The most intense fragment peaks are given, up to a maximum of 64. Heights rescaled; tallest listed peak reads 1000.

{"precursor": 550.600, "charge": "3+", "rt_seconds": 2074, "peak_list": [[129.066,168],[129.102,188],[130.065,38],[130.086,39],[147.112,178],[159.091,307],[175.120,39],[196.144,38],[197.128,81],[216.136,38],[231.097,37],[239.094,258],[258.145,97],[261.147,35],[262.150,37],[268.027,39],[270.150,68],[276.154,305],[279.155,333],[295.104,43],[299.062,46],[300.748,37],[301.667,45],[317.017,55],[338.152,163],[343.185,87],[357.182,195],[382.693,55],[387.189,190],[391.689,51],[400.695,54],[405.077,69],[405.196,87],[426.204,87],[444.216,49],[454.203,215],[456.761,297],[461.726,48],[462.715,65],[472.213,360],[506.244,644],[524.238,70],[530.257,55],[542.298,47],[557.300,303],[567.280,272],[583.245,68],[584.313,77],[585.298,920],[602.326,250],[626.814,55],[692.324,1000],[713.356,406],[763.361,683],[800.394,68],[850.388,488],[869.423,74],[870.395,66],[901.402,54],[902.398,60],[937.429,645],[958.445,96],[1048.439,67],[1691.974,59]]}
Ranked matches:
1) EREGLQSSAWTEEK (90%)
Chemical formula: C69H108N20O27; Calculated monoisotopic mass: 1648.7693 Da; Intensity explained: 73%; Bonds covered: 10 of 13; Source protein: Ninein (NIN, Q8N4C6); Residues: 741-754; Order not shown by the fragments: E1-G4
Matched peaks: 147.112 = y1; 276.154 = y2; 405.196 = y3; 506.244 = y4; 692.324 = y5; 763.361 = y6; 850.388 = y7; 937.429 = y8; 472.213 = b4; 585.298 = b5; 713.356 = b6; 357.182 = b6^2; 800.394 = b7; 400.695 = b7^2; 444.216 = b8^2; 958.445 = b9; 129.102 = y1-18; 130.086 = y1-17; 258.145 = y2-18; 387.189 = y3-18; 338.152 = y5-17^2; 524.238 = y9-18^2; 454.203 = b4-18; 567.280 = b5-18; 391.689 = b7-18^2; 870.395 = b8-17; 557.300 = a5; 231.097 = internal-TE; 159.091 = imm. W

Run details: Sampled organism(s): Homo sapiens. Digestion of the proteins employed trypsin. Fragmentation | HCD.